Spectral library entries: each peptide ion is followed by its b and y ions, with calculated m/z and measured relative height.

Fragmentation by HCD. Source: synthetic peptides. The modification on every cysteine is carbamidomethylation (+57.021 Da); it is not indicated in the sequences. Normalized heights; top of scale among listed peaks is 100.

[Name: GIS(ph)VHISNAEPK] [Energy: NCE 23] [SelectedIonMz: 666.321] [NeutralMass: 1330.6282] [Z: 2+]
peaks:
    244.166 : 100 <y2>
    338.111 : 10 <b3>
    448.235 : 18 <y8++>
    497.769 : 26 <y9++>
    558.288 : 5 <y5>
    574.238 : 16 <b5>
    581.269 : 50 <y10++>
    645.320 : 47 <y6>
    687.323 : 26 <b6>
    758.404 : 34 <y7>
    895.463 : 66 <y8>
    959.435 : 6 <b9>
    994.532 : 12 <y9>
    1088.477 : 60 <b10>
END

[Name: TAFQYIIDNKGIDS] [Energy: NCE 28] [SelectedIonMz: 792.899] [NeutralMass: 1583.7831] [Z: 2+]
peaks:
    106.050 : 4 <y1>
    173.092 : 48 <b2>
    221.077 : 39 <y2>
    320.160 : 41 <b3>
    334.161 : 2 <y3>
    391.182 : 2 <y4>
    431.219 : 2 <y8++>
    448.219 : 44 <b4>
    519.277 : 20 <y5>
    569.293 : 2 <y10++>
    611.282 : 54 <b5>
    626.322 : 7 <b11++>
    633.320 : 44 <y6>
    706.856 : 6 <y12++>
    724.366 : 28 <b6>
    740.378 : 4 <b13++>
    748.347 : 65 <y7>
    837.451 : 6 <b7>
    861.431 : 100 <y8>
    952.477 : 2 <b8>
    974.515 : 78 <y9>
    1066.520 : 2 <b9>
    1137.579 : 72 <y10>
    1251.637 : 16 <b11>
    1265.637 : 14 <y11>
    1364.721 : 9 <b12>
    1412.706 : 6 <y12>
END

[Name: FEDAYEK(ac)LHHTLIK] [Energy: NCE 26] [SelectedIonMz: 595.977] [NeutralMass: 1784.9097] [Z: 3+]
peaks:
    147.113 : 3 <y1>
    260.197 : 2 <y2>
    277.118 : 17 <b2>
    392.145 : 6 <b3>
    463.182 : 1 <b4>
    474.329 : 2 <y4>
    516.322 : 3 <y8++>
    580.843 : 5 <y9++>
    611.388 : 2 <y5>
    662.375 : 16 <y10++>
    697.893 : 17 <y11++>
    748.446 : 4 <y6>
    755.407 : 100 <y12++>
    763.867 : 2 <b12++>
    819.928 : 28 <y13++>
    861.531 : 2 <y7>
    1031.636 : 1 <y8>
    1160.679 : 1 <y9>
END

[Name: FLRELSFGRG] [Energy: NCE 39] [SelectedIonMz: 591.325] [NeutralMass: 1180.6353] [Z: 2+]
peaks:
    232.140 : 14 <y2>
    261.160 : 35 <b2>
    289.162 : 16 <y3>
    417.261 : 26 <b3>
    436.230 : 21 <y4>
    461.249 : 30 <y8++>
    517.791 : 36 <y9++>
    523.262 : 70 <y5>
    546.303 : 21 <b4>
    553.809 : 26 <b9++>
    636.346 : 79 <y6>
    746.420 : 53 <b6>
    765.389 : 100 <y7>
    893.488 : 18 <b7>
    950.509 : 40 <b8>
END

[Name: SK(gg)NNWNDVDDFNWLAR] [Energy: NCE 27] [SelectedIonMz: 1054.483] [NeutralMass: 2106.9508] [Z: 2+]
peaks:
    175.119 : 20 <y1>
    246.156 : 25 <y2>
    330.177 : 34 <b2>
    359.240 : 28 <y3>
    444.220 : 21 <b3>
    545.319 : 25 <y4>
    558.263 : 18 <b4>
    659.362 : 15 <y5>
    744.342 : 23 <b5>
    806.431 : 34 <y6>
    921.458 : 37 <y7>
    1036.485 : 100 <y8>
    1072.481 : 12 <b8>
    1135.553 : 39 <y9>
    1250.580 : 36 <y10>
    1364.623 : 76 <y11>
    1550.702 : 32 <y12>
    1664.745 : 21 <y13>
    1778.788 : 27 <y14>
END

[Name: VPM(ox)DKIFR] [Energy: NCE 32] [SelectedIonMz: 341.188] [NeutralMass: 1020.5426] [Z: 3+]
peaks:
    175.119 : 67 <y1>
    197.128 : 1 <b2>
    218.139 : 2 <y3++>
    282.187 : 6 <y4++>
    322.187 : 67 <y2>
    339.700 : 7 <y5++>
    413.218 : 23 <y6++>
    424.223 : 6 <b7++>
    435.271 : 60 <y3>
    461.744 : 29 <y7++>
    563.366 : 84 <y4>
    678.393 : 100 <y5>
    825.429 : 20 <y6>
END

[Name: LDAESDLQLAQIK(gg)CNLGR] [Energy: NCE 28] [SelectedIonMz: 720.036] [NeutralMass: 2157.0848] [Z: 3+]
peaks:
    175.119 : 20 <y1>
    229.118 : 100 <b2>
    232.140 : 22 <y2>
    300.155 : 30 <b3>
    345.224 : 9 <y3>
    429.198 : 11 <b4>
    431.222 : 6 <y6++>
    459.267 : 16 <y4>
    487.764 : 18 <y7++>
    516.230 : 7 <b5>
    587.311 : 17 <y9++>
    619.298 : 51 <y5>
    631.257 : 13 <b6>
    643.854 : 21 <y10++>
    707.883 : 20 <y11++>
    744.341 : 9 <b7>
    764.425 : 17 <y12++>
    821.938 : 18 <y13++>
    861.436 : 69 <y6>
    865.454 : 72 <y14++>
    872.400 : 14 <b8>
    929.976 : 21 <y15++>
    965.494 : 58 <y16++>
    974.520 : 47 <y7>
    985.484 : 7 <b9>
    1023.008 : 37 <y17++>
    1102.579 : 52 <y8>
    1173.616 : 61 <y9>
    1286.700 : 31 <y10>
    1414.758 : 12 <y11>
END

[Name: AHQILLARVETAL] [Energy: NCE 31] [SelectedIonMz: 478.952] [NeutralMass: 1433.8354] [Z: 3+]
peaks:
    132.102 : 85 <y1>
    203.139 : 13 <y2>
    209.103 : 100 <b2>
    337.162 : 57 <b3>
    450.246 : 28 <b4>
    452.280 : 16 <b8++>
    501.814 : 7 <b9++>
    563.330 : 12 <b5>
    566.335 : 29 <b10++>
    616.859 : 35 <b11++>
    652.378 : 10 <b12++>
    676.414 : 8 <b6>
    682.406 : 6 <y12++>
    759.436 : 7 <y7>
    872.520 : 5 <y8>
END

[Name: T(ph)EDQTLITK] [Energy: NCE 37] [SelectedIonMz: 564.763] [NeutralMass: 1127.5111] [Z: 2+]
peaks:
    147.113 : 65 <y1>
    248.160 : 100 <y2>
    361.245 : 50 <y3>
    474.329 : 32 <y4>
    575.376 : 46 <y5>
    703.435 : 53 <y6>
    818.462 : 71 <y7>
    947.504 : 37 <y8>
END

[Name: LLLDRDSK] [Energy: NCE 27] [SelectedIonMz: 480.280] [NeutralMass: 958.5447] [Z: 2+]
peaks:
    147.113 : 8 <y1>
    227.175 : 41 <b2>
    234.145 : 83 <y2>
    340.259 : 2 <b3>
    367.196 : 17 <y6++>
    423.738 : 31 <y7++>
    455.286 : 3 <b4>
    505.273 : 11 <y4>
    611.388 : 1 <b5>
    620.300 : 19 <y5>
    726.414 : 72 <b6>
    733.384 : 100 <y6>
    813.446 : 5 <b7>
    846.468 : 18 <y7>
END

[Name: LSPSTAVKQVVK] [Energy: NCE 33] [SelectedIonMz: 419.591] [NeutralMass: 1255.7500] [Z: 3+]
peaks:
    147.113 : 79 <y1>
    173.128 : 100 <y3++>
    201.123 : 57 <b2>
    246.181 : 23 <y2>
    301.205 : 2 <y5++>
    345.250 : 12 <y3>
    350.739 : 2 <y6++>
    386.258 : 8 <y7++>
    436.782 : 18 <y8++>
    473.308 : 19 <y4>
    480.298 : 45 <y9++>
    528.824 : 60 <y10++>
    572.340 : 19 <y11++>
    601.403 : 28 <y5>
    700.472 : 22 <y6>
    771.509 : 26 <y7>
    872.556 : 25 <y8>
    959.588 : 34 <y9>
END